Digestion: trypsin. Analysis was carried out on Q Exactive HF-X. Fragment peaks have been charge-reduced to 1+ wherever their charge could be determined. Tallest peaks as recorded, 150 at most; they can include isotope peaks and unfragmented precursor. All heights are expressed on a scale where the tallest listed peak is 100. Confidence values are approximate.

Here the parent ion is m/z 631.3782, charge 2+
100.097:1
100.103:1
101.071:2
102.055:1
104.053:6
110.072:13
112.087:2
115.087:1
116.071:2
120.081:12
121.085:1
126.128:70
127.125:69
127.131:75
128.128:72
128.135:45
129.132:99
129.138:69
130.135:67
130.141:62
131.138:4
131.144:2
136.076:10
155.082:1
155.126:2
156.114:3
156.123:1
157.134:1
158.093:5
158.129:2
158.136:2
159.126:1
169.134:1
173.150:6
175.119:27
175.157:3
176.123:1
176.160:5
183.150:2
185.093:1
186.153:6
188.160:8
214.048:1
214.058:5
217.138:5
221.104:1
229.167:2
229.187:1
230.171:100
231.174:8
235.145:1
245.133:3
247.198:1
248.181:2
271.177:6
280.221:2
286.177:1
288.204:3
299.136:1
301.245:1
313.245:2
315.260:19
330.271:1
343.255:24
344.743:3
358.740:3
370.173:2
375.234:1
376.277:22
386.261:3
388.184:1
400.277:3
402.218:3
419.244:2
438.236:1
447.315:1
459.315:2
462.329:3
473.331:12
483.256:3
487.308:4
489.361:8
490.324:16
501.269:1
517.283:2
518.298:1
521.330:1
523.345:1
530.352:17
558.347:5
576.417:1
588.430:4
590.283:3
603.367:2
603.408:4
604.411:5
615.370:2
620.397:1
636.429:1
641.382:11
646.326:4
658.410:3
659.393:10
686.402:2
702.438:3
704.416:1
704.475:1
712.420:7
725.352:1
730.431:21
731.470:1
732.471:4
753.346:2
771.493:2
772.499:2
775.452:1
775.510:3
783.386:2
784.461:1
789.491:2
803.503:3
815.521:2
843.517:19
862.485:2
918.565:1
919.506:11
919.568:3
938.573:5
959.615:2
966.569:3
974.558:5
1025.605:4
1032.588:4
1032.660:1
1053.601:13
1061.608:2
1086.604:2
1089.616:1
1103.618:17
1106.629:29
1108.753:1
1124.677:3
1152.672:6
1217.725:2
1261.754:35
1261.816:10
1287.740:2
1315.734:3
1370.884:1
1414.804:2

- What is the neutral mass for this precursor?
  A neutral mass of 1260.742 Da follows from (m/z − 1.00728) × 2.

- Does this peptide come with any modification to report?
  Yes. Modification(s): a TMT 6/10/11-plex tag on the N-terminus.

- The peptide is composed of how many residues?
  The peptide is 10 residues long.

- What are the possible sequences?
  [TMT6plex]-LGSATALMIR
Match confidence: 99%
Runners-up: nothing close

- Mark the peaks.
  {"175.119": "y1", "288.204": "y2", "419.244": "y3", "603.367": "y5", "704.416": "y6", "775.452": "y7", "862.485": "y8", "919.506": "y9", "343.255": "b1", "400.277": "b2", "487.308": "b3", "558.347": "b4", "659.393": "b5", "730.431": "b6", "843.517": "b7", "974.558": "b8", "158.093": "y1-NH3", "271.177": "y2-NH3", "402.218": "y3-NH3", "686.402": "y6-H2O", "641.382": "b5-H2O", "712.420": "b6-H2O", "315.260": "a1", "459.315": "a3", "530.352": "a4", "702.438": "a6", "815.521": "a7", "1261.754": "p", "286.177": "internal TAL", "104.053": "imm(M)", "112.087": "imm(R-NH3)", "230.171": "tag ion", "126.128": "reporter", "127.125": "reporter", "127.131": "reporter", "128.128": "reporter", "128.135": "reporter", "129.132": "reporter", "129.138": "reporter", "130.135": "reporter", "130.141": "reporter", "131.138": "reporter", "131.144": "reporter", "176.123": "y1 13C", "231.174": "tag ion 13C"}

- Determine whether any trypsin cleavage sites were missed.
  The peptide contains none.